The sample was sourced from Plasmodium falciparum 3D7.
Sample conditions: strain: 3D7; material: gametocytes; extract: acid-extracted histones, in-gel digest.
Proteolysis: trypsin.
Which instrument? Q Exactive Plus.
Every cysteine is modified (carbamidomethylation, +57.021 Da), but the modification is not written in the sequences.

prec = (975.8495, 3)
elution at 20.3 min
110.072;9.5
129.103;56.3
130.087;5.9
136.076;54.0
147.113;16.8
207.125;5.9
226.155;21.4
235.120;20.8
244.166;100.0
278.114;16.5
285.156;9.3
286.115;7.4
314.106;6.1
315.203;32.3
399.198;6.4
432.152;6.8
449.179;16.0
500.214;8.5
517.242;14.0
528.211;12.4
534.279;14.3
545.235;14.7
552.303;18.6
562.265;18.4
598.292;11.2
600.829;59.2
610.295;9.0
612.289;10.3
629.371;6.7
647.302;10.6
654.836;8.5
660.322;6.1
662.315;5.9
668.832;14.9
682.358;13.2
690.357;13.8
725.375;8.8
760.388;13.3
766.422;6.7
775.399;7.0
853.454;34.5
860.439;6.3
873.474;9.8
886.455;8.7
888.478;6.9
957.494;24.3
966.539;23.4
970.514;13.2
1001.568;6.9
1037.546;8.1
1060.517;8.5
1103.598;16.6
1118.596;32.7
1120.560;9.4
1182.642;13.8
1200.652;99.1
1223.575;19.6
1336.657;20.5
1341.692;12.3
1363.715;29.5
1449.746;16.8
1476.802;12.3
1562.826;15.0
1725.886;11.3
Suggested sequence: YNNGLKPSEGYLLIYPHISHNSIAPK
ID confidence: 0.99
Modifications: none
Monoisotopic mass: 2924.5185 Da
Share of listed intensity explained: 82%
Cleavages seen: 17 of 25
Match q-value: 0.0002
From protein: Uncharacterized protein (PF3D7_0608600, C6KST4)
Position in protein: 249-274
Order not shown by the fragments: Y1-N2, N3-G4, P7-G10, H20-I23
Matched peaks: {"imm. H": 110.072, "y1-H2O": 129.103, "y1-NH3": 130.087, "imm. Y": 136.076, "y1": 147.113, "internal PH-CO": 207.125, "y2-H2O": 226.155, "internal PH": 235.120, "y2": 244.166, "b2": 278.114, "internal NGL": 285.156, "internal NNG": 286.115, "y3": 315.203, "internal NNGL": 399.198, "b4-NH3": 432.152, "b4": 449.179, "b5-NH3": 545.235, "y10^2": 552.303, "b5": 562.265, "y11^2": 600.829, "b11^2": 612.289, "internal PSEGYL": 647.302, "b12-NH3^2": 660.322, "b12^2": 668.832, "y12^2": 682.358, "b6": 690.357, "b13^2": 725.375, "y7": 766.422, "y8": 853.454, "y9": 966.539, "b10": 1060.517, "y10": 1103.598, "y20^2": 1118.596, "y21^2": 1182.642, "y11": 1200.652, "b11": 1223.575, "b12": 1336.657, "b24^2": 1341.692, "y12": 1363.715, "b13": 1449.746, "y13": 1476.802, "b14": 1562.826, "b15": 1725.886}